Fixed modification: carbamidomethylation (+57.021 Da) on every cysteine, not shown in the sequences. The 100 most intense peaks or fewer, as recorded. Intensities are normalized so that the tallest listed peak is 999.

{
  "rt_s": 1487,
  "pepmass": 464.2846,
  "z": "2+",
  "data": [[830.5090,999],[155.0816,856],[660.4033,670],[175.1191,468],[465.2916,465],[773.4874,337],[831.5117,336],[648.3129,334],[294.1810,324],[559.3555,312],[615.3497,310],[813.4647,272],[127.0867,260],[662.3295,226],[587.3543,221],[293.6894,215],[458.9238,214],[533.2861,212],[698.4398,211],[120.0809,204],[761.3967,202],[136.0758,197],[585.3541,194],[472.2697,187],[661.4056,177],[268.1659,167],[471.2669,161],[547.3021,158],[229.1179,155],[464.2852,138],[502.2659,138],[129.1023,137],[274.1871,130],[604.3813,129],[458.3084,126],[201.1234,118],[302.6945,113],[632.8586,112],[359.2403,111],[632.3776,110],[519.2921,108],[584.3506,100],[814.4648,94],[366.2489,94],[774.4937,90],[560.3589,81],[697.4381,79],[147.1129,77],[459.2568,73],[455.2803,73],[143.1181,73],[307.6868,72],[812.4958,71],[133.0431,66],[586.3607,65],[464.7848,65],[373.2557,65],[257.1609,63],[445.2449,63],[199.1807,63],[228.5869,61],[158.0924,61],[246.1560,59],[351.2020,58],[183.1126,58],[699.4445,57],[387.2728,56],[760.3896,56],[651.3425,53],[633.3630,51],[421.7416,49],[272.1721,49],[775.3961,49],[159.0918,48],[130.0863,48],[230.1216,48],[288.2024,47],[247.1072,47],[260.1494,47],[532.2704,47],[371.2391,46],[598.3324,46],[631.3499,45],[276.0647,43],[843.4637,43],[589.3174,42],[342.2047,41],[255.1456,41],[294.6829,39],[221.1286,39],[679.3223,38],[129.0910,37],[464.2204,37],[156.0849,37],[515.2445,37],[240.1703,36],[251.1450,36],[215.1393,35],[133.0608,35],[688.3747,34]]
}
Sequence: PGLTTVLAR - 0.99
PTMs: none
Chemical formula: C41H74N12O12
Calculated mass: 926.5549 Da
Share of listed intensity explained: 41%
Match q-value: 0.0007
From protein: DnaJ homolog subfamily C member 11 (DNAJC11, Q9NVH1)
Protein positions: 252-260
Species: Homo sapiens
Precursor neutral mass: 926.555 Da
Residues whose order the peaks leave open: none
Annotation: 127.0867 a2; 155.0816 b2; 156.0849 b2 isotope; 158.0924 y1-NH3; 175.1191 y1; 240.1703 a3; 246.1560 y2; 268.1659 b3; 351.2020 b4-H2O; 359.2403 y3; 455.2803 precursor-H2O^2; 458.3084 y4; 464.2852 precursor^2; 464.7848 precursor^2 isotope; 559.3555 y5; 560.3589 y5 isotope; 660.4033 y6; 661.4056 y6 isotope; 773.4874 y7; 774.4937 y7 isotope; 812.4958 y8-H2O; 830.5090 y8; 831.5117 y8 isotope

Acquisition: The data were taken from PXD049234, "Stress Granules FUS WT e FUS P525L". The sample derives from Homo sapiens. The study characterises the protein content of stress granules in a neural human cell model carrying wild-type FUS or the ALS-linked FUS P525L mutant. Stress granules induced by arsenite were immunoprecipitated through GFP-tagged G3BP1, with beads-only controls, in triplicate. Arsenite-induced stress granules enriched by mild lysis and differential centrifugation, immunoprecipitated via GFP-G3BP1 on magnetic beads; on-bead reduction, alkylation, digestion, desalting; LC-MS/MS on Orbitrap Exploris 480, positive ESI. The proteins were cleaved with trypsin. The spectra come from Orbitrap Exploris 480, and fragmentation was by HCD.